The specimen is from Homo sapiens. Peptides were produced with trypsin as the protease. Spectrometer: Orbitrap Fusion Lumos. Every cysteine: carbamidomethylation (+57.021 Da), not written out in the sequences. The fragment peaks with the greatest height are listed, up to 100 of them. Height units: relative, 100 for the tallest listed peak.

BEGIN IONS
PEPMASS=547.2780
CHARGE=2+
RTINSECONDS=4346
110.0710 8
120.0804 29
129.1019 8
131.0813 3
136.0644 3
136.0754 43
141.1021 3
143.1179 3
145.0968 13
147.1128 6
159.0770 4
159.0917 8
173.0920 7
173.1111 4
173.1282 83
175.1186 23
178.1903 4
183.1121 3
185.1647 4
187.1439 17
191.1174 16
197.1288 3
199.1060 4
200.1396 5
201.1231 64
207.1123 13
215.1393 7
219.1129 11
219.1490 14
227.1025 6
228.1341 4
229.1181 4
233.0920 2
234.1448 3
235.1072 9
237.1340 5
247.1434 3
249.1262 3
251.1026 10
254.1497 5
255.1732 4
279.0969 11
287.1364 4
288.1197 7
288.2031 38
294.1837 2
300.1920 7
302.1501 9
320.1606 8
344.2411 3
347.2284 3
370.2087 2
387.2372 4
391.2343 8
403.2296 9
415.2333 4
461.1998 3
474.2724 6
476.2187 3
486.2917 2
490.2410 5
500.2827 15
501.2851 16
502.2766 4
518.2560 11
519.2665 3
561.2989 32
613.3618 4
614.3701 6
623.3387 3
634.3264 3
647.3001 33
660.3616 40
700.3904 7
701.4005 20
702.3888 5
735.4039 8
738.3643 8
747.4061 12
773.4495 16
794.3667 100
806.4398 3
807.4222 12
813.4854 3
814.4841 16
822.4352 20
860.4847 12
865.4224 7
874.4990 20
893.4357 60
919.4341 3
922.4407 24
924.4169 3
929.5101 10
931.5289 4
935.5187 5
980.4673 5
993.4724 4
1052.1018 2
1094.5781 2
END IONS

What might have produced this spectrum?
SLVFEDDLR
Confidence: very strong
Lower-ranked matches: n/a

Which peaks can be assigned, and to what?
120.0804 is Imm-F | 173.1282 is a2 | 175.1186 is y1 | 183.1121 is b2-H2O | 201.1231 is b2 | 288.2031 is y2 | 300.1920 is b3 | 403.2296 is y3 | 518.2560 is y4 | 647.3001 is y5 | 794.3667 is y6 | 893.4357 is y7 | 919.4341 is b8

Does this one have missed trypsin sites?
Missed sites: 0.

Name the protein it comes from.
Procollagen galactosyltransferase 1 (COLGALT1, Q8NBJ5), residues 431 to 439.